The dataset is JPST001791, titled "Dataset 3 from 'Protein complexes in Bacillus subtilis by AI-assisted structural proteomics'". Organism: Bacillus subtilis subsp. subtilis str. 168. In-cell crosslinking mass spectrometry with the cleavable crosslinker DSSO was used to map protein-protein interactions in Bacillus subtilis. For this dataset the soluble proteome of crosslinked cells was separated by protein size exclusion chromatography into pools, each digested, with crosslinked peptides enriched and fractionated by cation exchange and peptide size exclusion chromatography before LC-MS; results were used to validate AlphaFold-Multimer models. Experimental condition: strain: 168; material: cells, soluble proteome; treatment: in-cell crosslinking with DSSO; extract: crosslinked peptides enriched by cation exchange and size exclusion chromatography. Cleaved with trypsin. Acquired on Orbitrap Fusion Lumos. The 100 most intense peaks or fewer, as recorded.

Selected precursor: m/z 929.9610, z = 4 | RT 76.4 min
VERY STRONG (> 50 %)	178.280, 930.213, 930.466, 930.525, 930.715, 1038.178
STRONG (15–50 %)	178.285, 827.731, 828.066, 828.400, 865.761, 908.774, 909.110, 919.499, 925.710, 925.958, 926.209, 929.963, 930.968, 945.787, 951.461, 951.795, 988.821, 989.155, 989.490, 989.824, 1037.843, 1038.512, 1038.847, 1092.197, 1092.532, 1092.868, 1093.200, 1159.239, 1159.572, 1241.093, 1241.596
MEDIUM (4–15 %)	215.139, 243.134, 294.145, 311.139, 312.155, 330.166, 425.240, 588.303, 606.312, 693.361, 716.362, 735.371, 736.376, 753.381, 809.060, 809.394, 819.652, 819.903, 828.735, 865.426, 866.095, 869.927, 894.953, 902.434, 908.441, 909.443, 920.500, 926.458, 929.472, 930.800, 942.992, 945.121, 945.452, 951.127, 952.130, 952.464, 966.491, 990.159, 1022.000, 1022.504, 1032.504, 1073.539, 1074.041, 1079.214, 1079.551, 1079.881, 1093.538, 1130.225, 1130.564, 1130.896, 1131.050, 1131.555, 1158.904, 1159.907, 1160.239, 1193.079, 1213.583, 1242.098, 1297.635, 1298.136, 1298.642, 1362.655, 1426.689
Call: ELSLYFLQELGYDFDGGRLDETVHPFATTLNR, probability 0.99
Mods: none
Formula: C169H250N42O53
Monoisotopic mass: 3715.8158 Da
Precursor error: -0.3 ppm
Share of listed intensity explained: 74%
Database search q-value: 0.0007
Peak labels: 919.499 -> y8, 693.361 -> y12^2, 1073.539 -> y19^2, 1131.050 -> y20^2, 1241.093 -> y22^2, 827.731 -> y22^3, 1297.635 -> y23^2, 865.426 -> y23^3, 908.441 -> y24^3, 951.127 -> y25^3, 988.821 -> y26^3, 1037.843 -> y27^3, 1092.197 -> y28^3, 1158.904 -> y30^3, 243.134 -> b2, 330.166 -> b3, 606.312 -> b5, 753.381 -> b6, 312.155 -> b3-H2O, 425.240 -> b4-H2O, 588.303 -> b5-H2O, 735.371 -> b6-H2O, 215.139 -> a2, 925.710 -> precursor-NH3^4, 929.963 -> precursor^4, 311.139 -> YF internal, 736.376 -> b6-H2O isotope, 828.066 -> y22^3 isotope, 828.400 -> y22^3 2nd isotope, 828.735 -> y22^3 3rd isotope, 865.761 -> y23^3 isotope, 866.095 -> y23^3 2nd isotope, 908.774 -> y24^3 isotope, 909.110 -> y24^3 2nd isotope, 909.443 -> y24^3 3rd isotope, 920.500 -> y8 isotope, 925.958 -> precursor-NH3^4 isotope, 926.209 -> precursor-NH3^4 2nd isotope, 926.458 -> precursor-NH3^4 3rd isotope, 930.213 -> precursor^4 isotope, 930.466 -> precursor^4 2nd isotope, 930.715 -> precursor^4 3rd isotope, 951.461 -> y25^3 isotope, 951.795 -> y25^3 2nd isotope, 952.130 -> y25^3 3rd isotope, 989.155 -> y26^3 isotope, 989.490 -> y26^3 2nd isotope, 989.824 -> y26^3 3rd isotope, 1038.178 -> y27^3 isotope, 1038.512 -> y27^3 2nd isotope, 1038.847 -> y27^3 3rd isotope, 1074.041 -> y19^2 isotope, 1092.532 -> y28^3 isotope, 1092.868 -> y28^3 2nd isotope, 1093.200 -> y28^3 3rd isotope, 1131.555 -> y20^2 isotope, 1159.239 -> y30^3 isotope, 1159.572 -> y30^3 2nd isotope, 1159.907 -> y30^3 3rd isotope, 1241.596 -> y22^2 isotope, 1242.098 -> y22^2 2nd isotope, 1298.136 -> y23^2 isotope, 1298.642 -> y23^2 2nd isotope